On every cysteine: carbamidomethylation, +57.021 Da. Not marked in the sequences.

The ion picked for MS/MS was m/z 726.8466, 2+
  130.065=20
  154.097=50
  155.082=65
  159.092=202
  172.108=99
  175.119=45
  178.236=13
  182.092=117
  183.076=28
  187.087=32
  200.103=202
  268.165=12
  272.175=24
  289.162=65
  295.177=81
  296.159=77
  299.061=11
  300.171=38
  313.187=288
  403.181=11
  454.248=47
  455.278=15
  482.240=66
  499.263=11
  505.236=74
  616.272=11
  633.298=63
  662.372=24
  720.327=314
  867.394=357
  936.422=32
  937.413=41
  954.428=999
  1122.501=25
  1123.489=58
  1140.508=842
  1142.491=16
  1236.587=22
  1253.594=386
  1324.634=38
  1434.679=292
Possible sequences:
  QALWSFSQSENR (prob. 0.99)
Modified residues: none; Formula: C63H93N19O21; Precursor mass error: -0.5 ppm; Explained intensity: 87%; Bonds covered: 10 of 11; Protein's organism: Trichoplusia ni
Ion assignments: 175.119 -> y1; 289.162 -> y2; 505.236 -> y4; 633.298 -> y5; 720.327 -> y6; 867.394 -> y7; 954.428 -> y8; 1140.508 -> y9; 1253.594 -> y10; 1324.634 -> y11; 200.103 -> b2; 313.187 -> b3; 499.263 -> b4; 616.272 -> y5-NH3; 936.422 -> y8-H2O; 1122.501 -> y9-H2O; 1123.489 -> y9-NH3; 182.092 -> b2-H2O; 183.076 -> b2-NH3; 295.177 -> b3-H2O; 296.159 -> b3-NH3; 482.240 -> b4-NH3; 172.108 -> a2; 272.175 -> LW-CO internal; 300.171 -> LW internal; 159.092 -> imm(W)

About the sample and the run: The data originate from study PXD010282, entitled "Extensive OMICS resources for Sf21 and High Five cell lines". Species listed for the study: Spodoptera frugiperda and Trichoplusia ni. Sample conditions: strain: High Five; material: cells; extract: tryptic peptides, high pH reversed-phase prefractionated; method: MaxQuant Andromeda peak list, HCD FTMS. Enzyme used for proteolysis: trypsin. Charge deconvolution was applied to those fragments whose charge was readable.